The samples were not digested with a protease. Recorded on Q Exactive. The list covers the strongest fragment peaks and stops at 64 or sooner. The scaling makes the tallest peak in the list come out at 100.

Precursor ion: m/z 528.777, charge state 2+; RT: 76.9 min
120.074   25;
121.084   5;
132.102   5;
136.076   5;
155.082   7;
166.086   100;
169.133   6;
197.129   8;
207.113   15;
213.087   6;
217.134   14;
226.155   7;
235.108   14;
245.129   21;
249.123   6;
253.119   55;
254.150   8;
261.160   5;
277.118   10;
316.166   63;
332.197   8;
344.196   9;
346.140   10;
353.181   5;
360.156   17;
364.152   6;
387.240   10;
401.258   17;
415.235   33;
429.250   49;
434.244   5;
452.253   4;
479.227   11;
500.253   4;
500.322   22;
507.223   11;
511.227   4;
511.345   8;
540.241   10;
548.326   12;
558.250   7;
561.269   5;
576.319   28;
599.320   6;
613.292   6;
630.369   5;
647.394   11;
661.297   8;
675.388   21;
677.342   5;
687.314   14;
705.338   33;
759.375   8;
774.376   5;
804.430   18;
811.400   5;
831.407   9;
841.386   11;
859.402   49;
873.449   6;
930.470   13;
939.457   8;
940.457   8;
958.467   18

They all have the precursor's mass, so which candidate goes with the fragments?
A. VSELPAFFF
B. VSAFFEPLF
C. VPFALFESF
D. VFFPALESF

C fits best.

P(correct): 99%
Fragment assignments: y1 at 166.086 | y2 at 253.119 | b2 at 197.129 | b3 at 344.196 | b4 at 415.235 | b6 at 675.388 | b7 at 804.430 | y2-18 at 235.108 | y3-18 at 364.152 | y8-18 at 939.457 | b8-18 at 873.449 | a2 at 169.133 | a4 at 387.240 | a6 at 647.394 | internal PFA at 316.166 | internal FAL at 332.197 | internal PFAL at 429.250 | internal PFALF at 576.319 | y8-18 isotope at 940.457